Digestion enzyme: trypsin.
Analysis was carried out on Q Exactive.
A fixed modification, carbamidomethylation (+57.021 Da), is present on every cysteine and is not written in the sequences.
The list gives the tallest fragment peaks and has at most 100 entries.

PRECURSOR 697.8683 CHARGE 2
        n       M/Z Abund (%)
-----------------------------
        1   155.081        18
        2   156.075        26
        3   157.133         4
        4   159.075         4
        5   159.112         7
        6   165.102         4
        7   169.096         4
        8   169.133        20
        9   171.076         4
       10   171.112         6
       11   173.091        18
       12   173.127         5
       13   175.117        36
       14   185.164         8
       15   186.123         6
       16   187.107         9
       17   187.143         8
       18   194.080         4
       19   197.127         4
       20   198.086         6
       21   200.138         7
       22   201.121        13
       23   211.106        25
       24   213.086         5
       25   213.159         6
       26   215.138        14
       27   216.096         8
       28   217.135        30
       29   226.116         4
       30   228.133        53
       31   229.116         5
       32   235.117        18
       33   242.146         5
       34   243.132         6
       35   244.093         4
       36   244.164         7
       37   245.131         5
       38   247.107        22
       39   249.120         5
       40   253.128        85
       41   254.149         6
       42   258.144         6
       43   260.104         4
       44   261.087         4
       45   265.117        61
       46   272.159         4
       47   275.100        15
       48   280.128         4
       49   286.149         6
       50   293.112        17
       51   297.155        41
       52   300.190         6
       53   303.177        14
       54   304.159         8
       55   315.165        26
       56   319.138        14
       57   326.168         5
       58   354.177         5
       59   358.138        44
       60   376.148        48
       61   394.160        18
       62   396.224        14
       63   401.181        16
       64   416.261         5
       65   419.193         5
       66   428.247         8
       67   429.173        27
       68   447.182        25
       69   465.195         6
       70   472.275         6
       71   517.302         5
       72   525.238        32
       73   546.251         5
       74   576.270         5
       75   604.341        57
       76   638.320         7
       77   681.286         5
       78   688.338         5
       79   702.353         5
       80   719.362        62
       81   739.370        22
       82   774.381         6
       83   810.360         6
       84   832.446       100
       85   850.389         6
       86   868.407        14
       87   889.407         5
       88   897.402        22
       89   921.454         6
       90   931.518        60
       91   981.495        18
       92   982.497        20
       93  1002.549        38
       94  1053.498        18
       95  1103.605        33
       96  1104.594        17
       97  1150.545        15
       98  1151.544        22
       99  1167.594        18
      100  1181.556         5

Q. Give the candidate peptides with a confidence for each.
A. VQSVLETIGNTPH
ID confidence: 99%

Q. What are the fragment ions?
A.
mz,ion
156.075,y1
253.128,y2
354.177,y3
525.238,y5
638.320,y6
739.370,y7
868.407,y8
981.495,y9
1167.594,y11
228.133,b2
315.165,b3
235.117,y2-H2O
211.106,b2-NH3
297.155,b3-H2O
396.224,b4-H2O
200.138,a2
254.149,int(TIG-H2O)
272.159,int(TIG)
300.190,int(SVL)
428.247,int(QSVL)
982.497,y9 iso1

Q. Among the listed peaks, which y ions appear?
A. y1, y2, y3, y5, y6, y7, y8, y9 and y11.

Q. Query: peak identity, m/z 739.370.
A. m/z: 739.370 | Ion: y7 | Description: the last 7 residues (TIGNTPH), charge 1+

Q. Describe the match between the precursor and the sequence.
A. Calculation gives m/z 697.8673, hence an error of +1.4 ppm.

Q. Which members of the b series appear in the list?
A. b2 and b3.